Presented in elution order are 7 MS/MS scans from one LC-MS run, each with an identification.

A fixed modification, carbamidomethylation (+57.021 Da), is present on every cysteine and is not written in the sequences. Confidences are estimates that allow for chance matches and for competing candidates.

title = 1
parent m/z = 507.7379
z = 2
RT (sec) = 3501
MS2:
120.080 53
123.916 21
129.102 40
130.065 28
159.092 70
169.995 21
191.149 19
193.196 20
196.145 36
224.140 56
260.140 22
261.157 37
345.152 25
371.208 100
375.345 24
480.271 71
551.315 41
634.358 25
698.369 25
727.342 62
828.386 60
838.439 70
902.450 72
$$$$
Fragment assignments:
261.16 y2 +NK
727.34 y6
828.39 y7 +T
345.15 b3 +WTG
129.10 y1-H2O
260.14 a2
120.08 imm F
159.09 imm W
Match: WTGDFFNK
P(correct): 98%
Precursor error: +0.6 ppm
Intensity explained: 37%
Precursor neutral mass: 1013.461 Da

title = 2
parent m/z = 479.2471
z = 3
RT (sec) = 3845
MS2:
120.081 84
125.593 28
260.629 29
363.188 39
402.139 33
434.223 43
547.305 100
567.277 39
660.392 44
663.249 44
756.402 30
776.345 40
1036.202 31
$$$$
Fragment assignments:
363.19 y3 +SEK
434.22 y4 +A
547.31 y5 +L
660.39 y6 +L
663.25 b6
776.35 b7 +L
120.08 imm F
Match: FNPSGCLLLASEK
P(correct): 90%
Precursor error: +1.2 ppm
Intensity explained: 68%
Precursor neutral mass: 1434.719 Da

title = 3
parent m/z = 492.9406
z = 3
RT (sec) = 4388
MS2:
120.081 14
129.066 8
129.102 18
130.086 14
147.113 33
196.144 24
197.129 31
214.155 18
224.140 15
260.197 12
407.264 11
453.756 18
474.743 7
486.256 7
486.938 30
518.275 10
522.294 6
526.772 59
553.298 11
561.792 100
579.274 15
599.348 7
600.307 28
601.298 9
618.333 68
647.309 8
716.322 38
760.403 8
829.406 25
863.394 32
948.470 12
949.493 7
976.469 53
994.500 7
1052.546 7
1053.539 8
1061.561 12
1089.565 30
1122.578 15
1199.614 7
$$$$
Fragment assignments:
147.11 y1 +K
260.20 y2 +L
407.26 y3 +F
522.29 y4 +D
453.76 y7^2 +LRD
518.28 y8^2 +E
1122.58 y9 +S
561.79 y9^2
618.33 y10^2 +I
129.10 y1-H2O
130.09 y1-NH3
224.14 b2-H2O
553.30 b5-H2O
1052.55 b9-H2O
526.77 b9-H2O^2
1199.61 b10-H2O
600.31 b10-H2O^2
214.16 a2
486.94 precursor-H2O^3
120.08 imm F
Match: QIISELRDDFLK
P(correct): 99%
Precursor error: +1.1 ppm
Intensity explained: 59%
Precursor neutral mass: 1475.800 Da

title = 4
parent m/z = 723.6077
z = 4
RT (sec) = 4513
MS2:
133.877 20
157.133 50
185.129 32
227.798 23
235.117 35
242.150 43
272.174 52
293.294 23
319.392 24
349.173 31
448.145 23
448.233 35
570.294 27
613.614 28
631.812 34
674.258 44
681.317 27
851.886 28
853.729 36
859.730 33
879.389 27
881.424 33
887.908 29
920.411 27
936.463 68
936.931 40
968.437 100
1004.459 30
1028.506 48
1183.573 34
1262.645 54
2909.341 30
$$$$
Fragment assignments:
349.17 y3 +SDK
448.23 y4 +V
881.42 y8
1028.51 y9 +F
631.81 y11^2 +PH
613.61 y15^3
968.44 y16^2 +P
185.13 b2 +AL
157.13 a2
674.26 internal PHM[Oxidation]YE
Match: ALLQTASSLAPHM[Oxidation]YEPHFNFATVSDK
P(correct): 90%
Precursor error: +2.0 ppm
Intensity explained: 37%
Precursor neutral mass: 2890.402 Da

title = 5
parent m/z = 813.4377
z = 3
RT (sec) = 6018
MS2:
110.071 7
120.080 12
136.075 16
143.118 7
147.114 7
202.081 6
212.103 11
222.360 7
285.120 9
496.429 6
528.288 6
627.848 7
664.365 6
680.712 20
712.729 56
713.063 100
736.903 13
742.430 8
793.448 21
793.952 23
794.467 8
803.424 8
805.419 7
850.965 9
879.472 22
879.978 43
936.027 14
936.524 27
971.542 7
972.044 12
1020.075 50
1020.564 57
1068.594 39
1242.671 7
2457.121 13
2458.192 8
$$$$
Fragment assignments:
528.29 y5
627.85 y12^2
736.90 y14^2 +FA
793.45 y15^2 +L
850.97 y16^2 +D
879.47 y17^2 +G
936.03 y18^2 +L
971.54 y19^2 +A
1020.08 y20^2 +P
1068.59 y21^2 +P
202.08 b3 +GGS
285.12 b4-H2O
120.08 imm F
793.95 y15^2+i
879.98 y17^2+i
936.52 y18^2+i
972.04 y19^2+i
Match: GGSTPPALGDLFAGGFPVLRPAGQR
P(correct): 90%
Precursor error: +1.9 ppm
Intensity explained: 47%
Precursor neutral mass: 2437.291 Da

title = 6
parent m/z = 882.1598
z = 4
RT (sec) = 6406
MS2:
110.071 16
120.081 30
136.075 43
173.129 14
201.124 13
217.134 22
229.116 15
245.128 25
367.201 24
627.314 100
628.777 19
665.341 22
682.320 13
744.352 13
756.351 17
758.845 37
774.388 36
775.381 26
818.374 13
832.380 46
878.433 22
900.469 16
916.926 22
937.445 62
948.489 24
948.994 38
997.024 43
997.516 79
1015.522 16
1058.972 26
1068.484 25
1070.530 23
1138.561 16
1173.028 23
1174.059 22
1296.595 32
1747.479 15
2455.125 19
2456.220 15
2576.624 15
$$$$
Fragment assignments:
367.20 y3 +YGK
627.31 y5 +PY
774.39 y6 +F
937.45 y7 +Y
1068.48 y8 +M
1296.60 y10 +DL
628.78 b11^2
758.85 b13^2 +IM[Oxidation]
832.38 b14^2 +F
1058.97 b19^2
1173.03 b21^2 +ID
201.12 internal ID-CO
217.13 internal FP-CO
229.12 internal ID
245.13 internal FP
110.07 imm H
120.08 imm F
136.08 imm Y
Match: KDEDAENLGHFIM[Oxidation]FPANGNIDLMYFPYYGK
P(correct): 90%
Precursor error: +1.2 ppm
Intensity explained: 54%
Precursor neutral mass: 3524.610 Da

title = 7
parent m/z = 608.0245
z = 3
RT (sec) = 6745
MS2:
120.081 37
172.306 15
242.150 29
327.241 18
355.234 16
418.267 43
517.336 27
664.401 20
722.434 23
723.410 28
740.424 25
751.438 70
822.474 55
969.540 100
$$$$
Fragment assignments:
418.27 y4
517.34 y5 +V
664.40 y6 +F
751.44 y7 +S
822.47 y8 +A
969.54 y9 +F
242.15 b3 +LGA
355.23 b4 +I
740.42 b8
723.41 b8-NH3
327.24 a4
120.08 imm F
Match: LGAILGNTIFASFVGITK
P(correct): 90%
Precursor error: +6.4 ppm
Intensity explained: 92%
Precursor neutral mass: 1821.052 Da

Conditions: The sample was taken from Rattus norvegicus. Digestion: trypsin. Mass spectrometer Orbitrap Exploris 480, fragmentation HCD.